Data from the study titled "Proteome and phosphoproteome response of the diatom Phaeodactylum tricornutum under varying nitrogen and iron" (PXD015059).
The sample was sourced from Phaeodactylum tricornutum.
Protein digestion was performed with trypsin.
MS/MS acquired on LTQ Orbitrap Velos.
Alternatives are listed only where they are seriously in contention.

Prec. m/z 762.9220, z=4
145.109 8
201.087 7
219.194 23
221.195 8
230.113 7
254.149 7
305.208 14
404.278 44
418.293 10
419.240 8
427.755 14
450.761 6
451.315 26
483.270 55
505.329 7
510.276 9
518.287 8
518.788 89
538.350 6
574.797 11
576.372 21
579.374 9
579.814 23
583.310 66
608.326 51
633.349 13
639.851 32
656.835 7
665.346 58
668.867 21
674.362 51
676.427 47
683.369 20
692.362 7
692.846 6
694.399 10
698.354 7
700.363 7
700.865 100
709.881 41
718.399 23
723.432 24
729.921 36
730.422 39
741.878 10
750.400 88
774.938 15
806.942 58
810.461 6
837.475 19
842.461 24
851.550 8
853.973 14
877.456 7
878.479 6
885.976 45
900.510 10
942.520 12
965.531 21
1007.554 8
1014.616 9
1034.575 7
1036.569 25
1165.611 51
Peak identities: 201.087 is internal-AE | 404.278 is b1 | 451.315 is y1 | 505.329 is b2 | 576.372 is b3 | 579.374 is y3 | 579.814 is y8^2 | 608.326 is y9^2 | 633.349 is y10-CH4SO^2 | 656.835 is y10-NH3^2 | 665.346 is y10^2 | 668.867 is y11-CH4SO^2 | 676.427 is y4 | 700.865 is y11^2 | 718.399 is y12-CH4SO^2 | 723.432 is b4 | 741.878 is y12-NH3^2 | 750.400 is y12^2 | 774.938 is y13-CH4SO^2 | 806.942 is y13^2 | 810.461 is y14-CH4SO^2 | 837.475 is b5 | 842.461 is y14^2 | 853.973 is y15-CH4SO^2 | 877.456 is y15-NH3^2 | 885.976 is y15^2 | 942.520 is y16^2 | 965.531 is b6 | 1036.569 is b7 | 1165.611 is b8
Peptide call: (itraq8)-VTAFNQAELSALVANGPTM(ox)HPGAK(itraq8) (prob. 90%)
Mods: an iTRAQ 8-plex tag on the N-terminus, oxidation on M19 and an iTRAQ 8-plex tag on K24
Formula: C120[13C]14H218N36[15N]2O40S
Monoisotopic mass: 3047.6324 Da
Error: +8.7 ppm
Intensity explained: 57%
Cleavages seen: 19 of 23
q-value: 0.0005
Source protein: DNA-directed RNA polymerase subunit (PHATRDRAFT_15555, B7G9I2)
Residues: 316-339
Taxon: Phaeodactylum tricornutum